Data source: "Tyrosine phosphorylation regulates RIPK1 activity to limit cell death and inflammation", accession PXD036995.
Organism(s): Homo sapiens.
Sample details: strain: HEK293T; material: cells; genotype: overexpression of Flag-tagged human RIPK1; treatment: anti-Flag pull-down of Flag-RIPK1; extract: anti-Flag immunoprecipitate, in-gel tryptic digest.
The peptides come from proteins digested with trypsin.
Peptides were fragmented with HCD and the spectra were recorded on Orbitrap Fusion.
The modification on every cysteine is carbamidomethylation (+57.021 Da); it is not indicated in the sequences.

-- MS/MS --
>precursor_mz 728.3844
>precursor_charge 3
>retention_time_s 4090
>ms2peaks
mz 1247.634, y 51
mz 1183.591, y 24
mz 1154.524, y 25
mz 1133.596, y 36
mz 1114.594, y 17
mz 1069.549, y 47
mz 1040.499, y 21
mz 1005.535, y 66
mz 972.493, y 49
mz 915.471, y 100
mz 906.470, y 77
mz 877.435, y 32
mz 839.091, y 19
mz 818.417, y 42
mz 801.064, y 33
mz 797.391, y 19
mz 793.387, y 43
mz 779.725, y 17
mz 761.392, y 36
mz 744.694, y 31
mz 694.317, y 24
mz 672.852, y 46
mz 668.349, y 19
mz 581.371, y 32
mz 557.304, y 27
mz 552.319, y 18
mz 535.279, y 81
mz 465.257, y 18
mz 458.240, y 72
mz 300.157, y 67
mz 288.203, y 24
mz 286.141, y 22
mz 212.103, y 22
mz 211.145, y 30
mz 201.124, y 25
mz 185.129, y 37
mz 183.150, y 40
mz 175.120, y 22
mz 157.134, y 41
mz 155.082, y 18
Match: PIISGLYQGAGGPGPGGFGAQGPK (90%)
Modifications: none; Calculated mass: 2182.1171 Da; Matched intensity: 45%; Precursor neutral mass: 2182.131 Da; Peptide ends: one end was not made by the enzyme
Ions assigned: 155.082 internal GP | 183.150 a2 | 201.124 internal IS | 211.145 b2 | 212.103 internal GGP | 458.240 y10++ | 535.279 y12++ | 557.304 y6 | 581.371 b6 | 761.392 y8 | 818.417 y9 | 915.471 y10 | 972.493 y11 | 1069.549 y12 | 1114.594 b12 | 1183.591 y14